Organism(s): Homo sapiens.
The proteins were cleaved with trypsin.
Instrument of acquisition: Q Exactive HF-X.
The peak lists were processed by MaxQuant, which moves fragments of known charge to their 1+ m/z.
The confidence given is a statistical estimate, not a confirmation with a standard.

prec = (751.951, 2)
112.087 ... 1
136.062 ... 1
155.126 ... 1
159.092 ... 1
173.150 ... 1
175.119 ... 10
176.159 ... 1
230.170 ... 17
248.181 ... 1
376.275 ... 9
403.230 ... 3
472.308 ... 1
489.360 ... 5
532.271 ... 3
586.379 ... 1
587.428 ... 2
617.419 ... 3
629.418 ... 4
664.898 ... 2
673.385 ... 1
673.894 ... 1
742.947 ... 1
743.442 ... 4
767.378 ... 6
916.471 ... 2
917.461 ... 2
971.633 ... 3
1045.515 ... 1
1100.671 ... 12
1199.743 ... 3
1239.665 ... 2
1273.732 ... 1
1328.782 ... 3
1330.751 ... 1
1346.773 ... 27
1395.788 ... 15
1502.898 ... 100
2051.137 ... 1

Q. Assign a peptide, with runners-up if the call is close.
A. [TMT6plex]-K[TMT6plex]AALEEVER
Match probability: 99%
Other candidates: none close

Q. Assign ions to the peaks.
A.
112.087	imm R-17
175.119	y1
230.170	whole tag
403.230	y3
532.271	y4
587.428	b1
664.898	b8^2
742.947	precursor-18^2
743.442	precursor-17^2
916.471	y8
971.633	b5
1100.671	b6
1199.743	b7
1328.782	b8
1502.898	precursor